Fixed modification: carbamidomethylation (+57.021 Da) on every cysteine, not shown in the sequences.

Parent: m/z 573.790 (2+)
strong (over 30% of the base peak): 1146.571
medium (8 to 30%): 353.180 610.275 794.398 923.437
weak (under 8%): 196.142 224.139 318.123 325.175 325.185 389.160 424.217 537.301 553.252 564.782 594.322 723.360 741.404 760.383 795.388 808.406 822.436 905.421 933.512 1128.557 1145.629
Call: no peptide assigned
Measured neutral mass: 1145.565 Da

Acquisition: The analysed material came from Caulobacter vibrioides NA1000. Conditions of this sample: strain: NA1000; material: whole cells. The peptides result from digestion with trypsin. What were the spectra measured on? timsTOF Pro.